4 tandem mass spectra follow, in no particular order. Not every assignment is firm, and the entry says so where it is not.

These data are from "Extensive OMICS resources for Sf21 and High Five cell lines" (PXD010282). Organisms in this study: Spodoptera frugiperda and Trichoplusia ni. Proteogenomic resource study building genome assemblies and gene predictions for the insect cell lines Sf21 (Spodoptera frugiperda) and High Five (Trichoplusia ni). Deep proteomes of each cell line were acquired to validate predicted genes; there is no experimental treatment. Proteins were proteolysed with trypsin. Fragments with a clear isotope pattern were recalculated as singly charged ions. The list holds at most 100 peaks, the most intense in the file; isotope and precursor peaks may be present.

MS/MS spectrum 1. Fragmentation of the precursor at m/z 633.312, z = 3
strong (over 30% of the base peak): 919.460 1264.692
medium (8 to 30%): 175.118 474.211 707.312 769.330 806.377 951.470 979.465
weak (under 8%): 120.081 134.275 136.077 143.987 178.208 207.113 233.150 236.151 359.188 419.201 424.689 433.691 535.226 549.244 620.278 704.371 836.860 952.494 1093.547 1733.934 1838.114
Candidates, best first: unassigned
Observed mass: 1896.914 Da

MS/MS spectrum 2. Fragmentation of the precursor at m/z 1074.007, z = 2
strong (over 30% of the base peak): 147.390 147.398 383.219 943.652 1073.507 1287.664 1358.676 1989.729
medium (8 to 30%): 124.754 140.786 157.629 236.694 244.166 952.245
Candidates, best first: {"ATDDAESVAEVNQSTVSAQPK": 0.60}
Observed mass: 2145.999 Da
Fragment assignments:
y13: 1358.676
y12: 1287.664
y2: 244.166

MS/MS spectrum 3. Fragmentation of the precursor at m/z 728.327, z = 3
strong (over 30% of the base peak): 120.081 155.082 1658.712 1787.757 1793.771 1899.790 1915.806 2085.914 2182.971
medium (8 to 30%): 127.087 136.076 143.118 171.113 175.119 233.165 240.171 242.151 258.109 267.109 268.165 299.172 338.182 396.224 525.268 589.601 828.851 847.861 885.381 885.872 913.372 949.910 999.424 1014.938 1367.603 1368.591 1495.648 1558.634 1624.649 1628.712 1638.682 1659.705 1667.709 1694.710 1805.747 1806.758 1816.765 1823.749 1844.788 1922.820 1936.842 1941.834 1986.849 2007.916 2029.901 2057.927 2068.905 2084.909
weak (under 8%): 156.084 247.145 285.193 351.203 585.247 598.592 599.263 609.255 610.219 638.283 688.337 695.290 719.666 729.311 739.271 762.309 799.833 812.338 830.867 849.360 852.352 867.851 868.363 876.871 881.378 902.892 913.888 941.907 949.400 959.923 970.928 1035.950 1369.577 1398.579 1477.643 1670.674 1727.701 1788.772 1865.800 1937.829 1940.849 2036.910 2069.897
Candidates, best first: not identified
Observed mass: 2181.959 Da

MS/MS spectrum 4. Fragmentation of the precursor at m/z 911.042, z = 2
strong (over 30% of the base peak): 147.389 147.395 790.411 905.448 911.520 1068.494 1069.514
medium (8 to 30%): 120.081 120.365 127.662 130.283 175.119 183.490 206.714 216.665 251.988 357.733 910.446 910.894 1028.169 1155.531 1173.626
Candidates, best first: no confident match
Observed mass: 1820.069 Da